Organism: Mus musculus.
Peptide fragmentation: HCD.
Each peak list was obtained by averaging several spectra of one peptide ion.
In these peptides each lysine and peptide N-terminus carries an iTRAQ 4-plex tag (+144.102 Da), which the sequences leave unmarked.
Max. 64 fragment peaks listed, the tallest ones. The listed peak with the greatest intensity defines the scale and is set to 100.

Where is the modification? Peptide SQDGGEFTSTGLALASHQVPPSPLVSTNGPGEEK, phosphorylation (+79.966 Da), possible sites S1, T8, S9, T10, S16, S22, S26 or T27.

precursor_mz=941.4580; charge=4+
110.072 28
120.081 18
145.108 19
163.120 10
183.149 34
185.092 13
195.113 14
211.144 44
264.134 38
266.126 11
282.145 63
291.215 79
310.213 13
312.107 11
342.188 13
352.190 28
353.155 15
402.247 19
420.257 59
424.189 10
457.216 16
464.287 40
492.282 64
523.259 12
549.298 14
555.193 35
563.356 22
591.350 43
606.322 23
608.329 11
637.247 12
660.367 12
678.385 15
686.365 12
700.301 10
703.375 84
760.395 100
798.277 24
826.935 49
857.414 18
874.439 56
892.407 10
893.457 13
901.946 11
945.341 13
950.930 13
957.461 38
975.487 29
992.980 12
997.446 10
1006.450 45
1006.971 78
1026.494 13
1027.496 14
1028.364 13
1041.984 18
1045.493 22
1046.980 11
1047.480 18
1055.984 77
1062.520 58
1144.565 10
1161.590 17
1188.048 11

So it is S1: S(ph)QDGGEFTSTGLALASHQVPPSPLVSTNGPGEEK. The evidence from b3 at 555.193, b6 at 798.277 and b7 at 945.341 fits S1 and not T8. b3 at 555.193, b6 at 798.277 and b7 at 945.341 can be explained by S1 but not by S9. Agreement with b3 at 555.193, b6 at 798.277 and b7 at 945.341 is found for S1 but not for T10.

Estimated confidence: 99%
Peak labels:
ion	m/z
imm H	110.07
imm F	120.08
whole tag	145.11
PL-CO internal	183.15
PS internal	185.09
PP internal	195.11
PL internal	211.14
PPS-H2O internal	264.13
HQ internal	266.13
PPS internal	282.15
y1	291.22
PLV internal	310.21
b1	312.11
b2-H3PO4	342.19
y5²⁺	352.19
SHQ internal	353.16
y2-H2O	402.25
y2	420.26
ASHQ internal	424.19
b3-H3PO4	457.22
PPSPL internal	492.28
y3	549.30
b3	555.19
PPSPLV internal	591.35
y4	606.32
y12²⁺	686.37
b6-H3PO4	700.30
y5	703.38
y6	760.40
b6	798.28
y15²⁺	826.94
y7-NH3	857.41
y7	874.44
b7	945.34
y8	975.49
b18-H2O²⁺	997.45
b18²⁺	1006.45
y9-NH3	1045.49
b19-H2O²⁺	1046.98
b19-H2O²⁺ 13C	1047.48
b19²⁺	1055.98
y9	1062.52
y10	1161.59
b22-NH3²⁺	1188.05